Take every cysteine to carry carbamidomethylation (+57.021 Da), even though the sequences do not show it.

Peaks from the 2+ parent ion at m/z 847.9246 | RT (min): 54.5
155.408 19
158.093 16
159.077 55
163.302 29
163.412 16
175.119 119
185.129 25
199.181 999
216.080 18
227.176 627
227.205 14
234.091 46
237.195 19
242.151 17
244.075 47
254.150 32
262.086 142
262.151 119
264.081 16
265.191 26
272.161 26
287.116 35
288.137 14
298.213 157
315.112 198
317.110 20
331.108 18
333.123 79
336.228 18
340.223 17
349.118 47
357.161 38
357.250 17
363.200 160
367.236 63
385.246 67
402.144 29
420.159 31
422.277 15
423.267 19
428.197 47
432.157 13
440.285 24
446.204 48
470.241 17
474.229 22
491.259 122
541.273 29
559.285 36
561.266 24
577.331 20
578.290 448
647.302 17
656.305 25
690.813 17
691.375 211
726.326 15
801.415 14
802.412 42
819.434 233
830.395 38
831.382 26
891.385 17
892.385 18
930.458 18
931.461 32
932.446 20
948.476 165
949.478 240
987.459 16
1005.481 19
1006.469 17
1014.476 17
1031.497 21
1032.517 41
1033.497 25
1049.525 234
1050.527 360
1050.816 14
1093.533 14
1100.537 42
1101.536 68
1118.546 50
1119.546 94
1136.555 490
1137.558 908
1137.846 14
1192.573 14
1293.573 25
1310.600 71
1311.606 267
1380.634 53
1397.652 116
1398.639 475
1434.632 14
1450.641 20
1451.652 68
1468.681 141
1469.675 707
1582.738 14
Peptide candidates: none found
Measured neutral mass: 1693.835 Da

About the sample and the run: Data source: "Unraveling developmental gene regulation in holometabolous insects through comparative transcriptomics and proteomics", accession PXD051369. The sample was sourced from Bombyx mori. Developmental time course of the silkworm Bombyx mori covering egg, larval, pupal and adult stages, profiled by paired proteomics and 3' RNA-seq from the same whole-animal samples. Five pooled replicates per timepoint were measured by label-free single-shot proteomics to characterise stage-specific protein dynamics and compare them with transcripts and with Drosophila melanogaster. Sample details: material: whole animal; time: egg, freshly laid (white); stage: egg. The protein sample was treated with trypsin for digestion. Recorded with HCD fragmentation (instrument: Orbitrap Exploris 480).